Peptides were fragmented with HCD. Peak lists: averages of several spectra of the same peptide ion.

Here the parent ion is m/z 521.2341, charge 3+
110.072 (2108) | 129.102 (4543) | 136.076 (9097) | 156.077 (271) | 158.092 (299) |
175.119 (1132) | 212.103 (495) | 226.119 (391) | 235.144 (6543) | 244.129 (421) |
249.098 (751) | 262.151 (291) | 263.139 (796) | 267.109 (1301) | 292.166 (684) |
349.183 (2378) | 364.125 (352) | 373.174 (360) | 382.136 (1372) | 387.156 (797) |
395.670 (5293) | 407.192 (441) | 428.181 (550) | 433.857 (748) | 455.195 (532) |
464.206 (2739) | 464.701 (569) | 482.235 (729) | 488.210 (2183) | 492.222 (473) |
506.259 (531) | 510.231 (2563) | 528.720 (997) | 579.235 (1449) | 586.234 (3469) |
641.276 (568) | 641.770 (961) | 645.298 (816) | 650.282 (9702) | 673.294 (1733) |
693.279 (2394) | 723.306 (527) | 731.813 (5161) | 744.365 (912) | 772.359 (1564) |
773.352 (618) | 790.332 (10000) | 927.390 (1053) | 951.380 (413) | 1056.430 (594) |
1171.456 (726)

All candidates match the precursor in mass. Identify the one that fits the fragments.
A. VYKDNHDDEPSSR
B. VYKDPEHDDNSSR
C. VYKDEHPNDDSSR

C (VYKDEHPNDDSSR). The b and y ions that match come to 11 for A, 12 for B and 18 for C.

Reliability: 0.99
Peaks accounted for: 790.33 (y7); 650.28 (y11++); 136.08 (Y immonium); 235.14 (a2); 395.67 (y7++); 731.81 (y12++); 586.23 (y10++); 464.21 (y4); 510.23 (internal-KDEH); 693.28 (y6); 349.18 (y3); 488.21 (y12+++); 110.07 (H immonium); 772.36 (b6); 579.24 (y5); 382.14 (internal-DEH); 267.11 (internal-EH); 175.12 (y1); 927.39 (y8); 528.72 (y9++); 641.77 (b11-H2O++); 744.37 (a6); 387.16 (y7-NH3++); 263.14 (b2); 249.10 (internal-EH-H2O); 433.86 (y11+++); 1171.46 (y10); 292.17 (internal-YK); 773.35 (b6 iso1); 1056.43 (y9); 641.28 (y11-H2O++); 455.20 (y8-H2O++); 506.26 (b4); 723.31 (y12-NH3++); 212.10 (internal-PN); 407.19 (internal-YKD); 244.13 (internal-KD); 373.17 (internal-KDE); 364.13 (internal-DEH-H2O); 158.09 (y1-NH3); 262.15 (y2)